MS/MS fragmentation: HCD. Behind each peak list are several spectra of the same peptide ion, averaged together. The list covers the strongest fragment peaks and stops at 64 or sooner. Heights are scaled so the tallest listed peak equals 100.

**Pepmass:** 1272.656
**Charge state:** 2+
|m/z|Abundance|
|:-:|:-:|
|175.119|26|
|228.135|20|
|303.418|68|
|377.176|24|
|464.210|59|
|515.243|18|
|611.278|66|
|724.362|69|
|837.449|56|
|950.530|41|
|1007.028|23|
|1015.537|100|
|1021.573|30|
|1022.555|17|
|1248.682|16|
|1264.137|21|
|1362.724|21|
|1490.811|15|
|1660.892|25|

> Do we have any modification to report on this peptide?
Nope.

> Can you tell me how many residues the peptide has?
24 amino acid residues.

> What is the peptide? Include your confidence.
1. INADTPGNTGLQNNLALLLFSSDR - very strong, 99%

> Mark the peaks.
y19++: 1015.537
y6: 724.362
y5: 611.278
y4: 464.210
y7: 837.449
y8: 950.530
y9: 1021.573
y1: 175.119
y15: 1660.892
y3: 377.176
y19-NH3++: 1007.028
y12: 1362.724
precursor-NH3++: 1264.137
b2: 228.135
b5: 515.243
y11: 1248.682
y13: 1490.811

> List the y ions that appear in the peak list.
y1, y3, y4, y5, y6, y7, y8, y9, y11, y12, y13, y15 and y19.

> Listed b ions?
b2 and b5.

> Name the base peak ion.
Peak at m/z 1015.537, assigned y19++: the last 19 residues (PGNTGLQNNLALLLFSSDR), charge 2+.

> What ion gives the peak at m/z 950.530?
m/z 950.530, ion y8, the last 8 residues (LLLFSSDR), charge 1+.